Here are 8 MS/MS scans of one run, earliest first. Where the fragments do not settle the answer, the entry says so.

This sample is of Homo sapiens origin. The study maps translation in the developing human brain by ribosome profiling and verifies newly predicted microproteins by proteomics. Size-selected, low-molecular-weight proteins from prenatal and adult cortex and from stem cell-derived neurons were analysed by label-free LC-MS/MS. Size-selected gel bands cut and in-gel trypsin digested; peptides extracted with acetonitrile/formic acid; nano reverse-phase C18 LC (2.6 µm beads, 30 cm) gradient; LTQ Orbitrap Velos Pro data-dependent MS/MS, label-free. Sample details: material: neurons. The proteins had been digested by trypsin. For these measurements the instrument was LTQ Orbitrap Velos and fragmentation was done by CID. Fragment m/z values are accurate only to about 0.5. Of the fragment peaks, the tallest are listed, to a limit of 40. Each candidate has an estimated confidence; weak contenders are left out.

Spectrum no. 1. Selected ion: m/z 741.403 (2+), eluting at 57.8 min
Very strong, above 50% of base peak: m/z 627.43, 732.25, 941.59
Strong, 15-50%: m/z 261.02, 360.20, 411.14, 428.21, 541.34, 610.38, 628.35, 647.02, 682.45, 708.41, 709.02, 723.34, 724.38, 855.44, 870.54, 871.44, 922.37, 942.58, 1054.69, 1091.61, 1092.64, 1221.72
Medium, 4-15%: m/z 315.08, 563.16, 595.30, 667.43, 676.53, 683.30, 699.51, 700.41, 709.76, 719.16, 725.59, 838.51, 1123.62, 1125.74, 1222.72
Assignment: INEALAENPGLVNK (confident, 99%)
Molecular formula: C64H108N18O22; Calculated mass: 1480.7886 Da; Intensity explained: 62%; Protein match: Glycine cleavage system H protein, mitochondrial (GCSH, P23434); Specificity: one end was not made by the enzyme; Residues whose order the peaks leave open: I1-E3, E7-N8, P9-L11, N13-K14
Peak annotations: 360.20 = y3+ | 411.14 = b4-NH3+ | 428.21 = b4+ | 541.34 = b5+ | 595.30 = b6-NH3+ | 610.38 = y6-NH3+ | 627.43 = y6+ | 628.35 = y6+ M+1 | 723.34 = b7-H2O+ | 732.25 = prec-H2O++ | 838.51 = b8-NH3+ | 855.44 = b8+ | 870.54 = y8+ | 871.44 = y8+ M+1 | 941.59 = y9+ | 942.58 = y9+ M+1 | 1054.69 = y10+ | 1125.74 = y11+ | 1221.72 = b12+ | 1222.72 = b12+ M+1

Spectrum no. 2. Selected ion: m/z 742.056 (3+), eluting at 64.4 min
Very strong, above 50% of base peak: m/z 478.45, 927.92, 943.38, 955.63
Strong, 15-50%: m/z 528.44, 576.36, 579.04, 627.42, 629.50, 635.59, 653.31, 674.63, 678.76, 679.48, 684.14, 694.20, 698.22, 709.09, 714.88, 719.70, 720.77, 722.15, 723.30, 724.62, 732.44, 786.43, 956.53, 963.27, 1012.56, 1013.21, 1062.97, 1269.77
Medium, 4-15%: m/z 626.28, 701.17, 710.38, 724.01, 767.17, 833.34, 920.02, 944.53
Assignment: AEVAPVKDM(ox)AQLPETEIAPAK (probable, 90%)
Molecular formula: C97H162N24O33S; Calculated mass: 2223.1457 Da; Intensity explained: 38%; Protein match: Microtubule-associated protein 4 (MAP4, P27816); Specificity: one end was not made by the enzyme; Residues whose order the peaks leave open: A1-E2, P5-Q11, E14-I17, A18-K21
Peak annotations: 478.45 = y9++ | 579.04 = b11++ | 635.59 = b12++ | 684.14 = b13++ | 920.02 = b17++ | 927.92 = y17++ | 955.63 = y9+ or b18++ | 963.27 = y18++ | 1012.56 = y19++ | 1269.77 = b12+

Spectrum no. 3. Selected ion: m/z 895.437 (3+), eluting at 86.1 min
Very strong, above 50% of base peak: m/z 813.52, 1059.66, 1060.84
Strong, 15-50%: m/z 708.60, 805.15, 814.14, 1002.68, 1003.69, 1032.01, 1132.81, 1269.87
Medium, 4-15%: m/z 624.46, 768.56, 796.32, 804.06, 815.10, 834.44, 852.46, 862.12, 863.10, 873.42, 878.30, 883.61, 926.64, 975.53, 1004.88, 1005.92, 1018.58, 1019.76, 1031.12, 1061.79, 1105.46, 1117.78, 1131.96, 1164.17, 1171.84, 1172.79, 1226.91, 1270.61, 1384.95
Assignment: ENVPENSRPATGYPLPPQIFNESQ (probable, 90%)
Molecular formula: C118H178N32O40; Calculated mass: 2683.2878 Da; Intensity explained: 50%; Protein match: Adapter SH3BGRL (SH3BGRL, O75368); Specificity: one end was not made by the enzyme; Residues whose order the peaks leave open: E1-V3, P4-R8, P9-Y13, P17-I19, F20-Q24
Peak annotations: 624.46 = y5+ | 708.60 = b13++ | 813.52 = b15++ | 862.12 = b16++ | 926.64 = b8+ | 1031.12 = b19++ | 1059.66 = y9+ | 1060.84 = y9+ M+1 | 1171.84 = y21++ | 1172.79 = y10+ | 1269.87 = y11+ or b23++

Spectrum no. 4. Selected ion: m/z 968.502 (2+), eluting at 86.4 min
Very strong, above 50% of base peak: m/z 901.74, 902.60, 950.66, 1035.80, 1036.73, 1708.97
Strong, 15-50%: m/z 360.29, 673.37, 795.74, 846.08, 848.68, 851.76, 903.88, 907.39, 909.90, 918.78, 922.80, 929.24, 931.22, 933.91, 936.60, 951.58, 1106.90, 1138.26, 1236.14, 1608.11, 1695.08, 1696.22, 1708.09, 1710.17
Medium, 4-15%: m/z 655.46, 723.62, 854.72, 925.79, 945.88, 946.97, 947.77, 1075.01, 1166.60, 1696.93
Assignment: LKPYVSYLAPESEETPL (possible, 55%)
Peak annotations: 851.76 = b7+ | 854.72 = b15++ | 901.74 = y8+ | 902.60 = y8+ M+1 | 947.77 = b8-NH3+ | 1035.80 = b9+ | 1695.08 = y15+ | 1696.22 = y15+ M+1 | 1708.09 = b15+

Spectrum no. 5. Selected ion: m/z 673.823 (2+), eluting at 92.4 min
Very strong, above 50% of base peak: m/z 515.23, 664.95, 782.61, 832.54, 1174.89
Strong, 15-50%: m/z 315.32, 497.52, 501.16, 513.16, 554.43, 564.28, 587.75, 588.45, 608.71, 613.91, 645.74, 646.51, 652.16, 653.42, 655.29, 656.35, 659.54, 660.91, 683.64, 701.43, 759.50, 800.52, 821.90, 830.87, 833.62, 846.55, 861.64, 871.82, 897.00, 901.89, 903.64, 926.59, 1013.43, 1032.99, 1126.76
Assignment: DLSQAPFSWPAGA (likely, 65%)
Peak annotations: 315.32 = y4+ | 515.23 = b5+ | 588.45 = y6+ | 664.95 = prec-H2O++ | 759.50 = b7+ | 832.54 = y8+ | 833.62 = y8+ M+1 | 846.55 = b8+ | 903.64 = y9+

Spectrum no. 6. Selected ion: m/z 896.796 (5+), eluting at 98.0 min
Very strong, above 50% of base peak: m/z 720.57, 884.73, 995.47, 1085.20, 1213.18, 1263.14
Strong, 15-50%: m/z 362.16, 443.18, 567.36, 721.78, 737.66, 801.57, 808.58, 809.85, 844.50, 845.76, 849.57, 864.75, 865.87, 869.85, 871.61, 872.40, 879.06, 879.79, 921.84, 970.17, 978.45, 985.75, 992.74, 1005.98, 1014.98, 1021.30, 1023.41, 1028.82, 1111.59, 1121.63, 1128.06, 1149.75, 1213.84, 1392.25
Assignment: SFRPLLGLPDADDDAFEEYSADVEEEEPEADHPQM(ox)GVSQQ with an M+1 precursor (possible, 60%)
Peak annotations: 362.16 = y3+ | 443.18 = b8++ or y4-H2O+ | 720.57 = y13++ | 849.57 = y15++ | 884.73 = b8+ | 978.45 = y17++ | 1149.75 = b11-H2O+ | 1213.18 = b22++

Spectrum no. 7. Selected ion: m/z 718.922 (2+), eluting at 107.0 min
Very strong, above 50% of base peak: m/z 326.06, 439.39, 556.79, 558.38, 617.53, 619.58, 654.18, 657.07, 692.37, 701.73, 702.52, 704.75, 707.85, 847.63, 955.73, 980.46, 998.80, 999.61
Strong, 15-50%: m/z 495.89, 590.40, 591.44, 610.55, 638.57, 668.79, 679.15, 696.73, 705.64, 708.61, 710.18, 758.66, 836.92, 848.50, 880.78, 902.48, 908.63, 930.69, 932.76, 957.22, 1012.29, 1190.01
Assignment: no confident match

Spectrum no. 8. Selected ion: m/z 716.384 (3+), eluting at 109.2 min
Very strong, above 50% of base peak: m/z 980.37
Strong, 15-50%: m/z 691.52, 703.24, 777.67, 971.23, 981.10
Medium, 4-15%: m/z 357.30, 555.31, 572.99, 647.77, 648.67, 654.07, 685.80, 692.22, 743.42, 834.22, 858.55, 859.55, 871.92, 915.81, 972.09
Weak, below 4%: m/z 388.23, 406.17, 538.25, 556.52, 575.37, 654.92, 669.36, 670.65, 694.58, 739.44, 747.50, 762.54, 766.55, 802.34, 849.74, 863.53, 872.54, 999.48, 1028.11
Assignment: EIYPYVIQELRPTLNELG (probable, 85%)
Molecular formula: C99H155N23O30; Calculated mass: 2146.1310 Da; Intensity explained: 45%; Protein match: Cytochrome c oxidase subunit 5A, mitochondrial (COX5A, P20674); Specificity: one end was not made by the enzyme; Residues whose order the peaks leave open: E1-Y3, P4-R11, P12-L14, L17-G18
Peak annotations: 388.23 = b3-H2O+ | 406.17 = b3+ | 703.24 = b11++ | 743.42 = y7+ | 858.55 = b14++ | 915.81 = b15++ | 971.23 = b16-H2O++ | 980.37 = b16++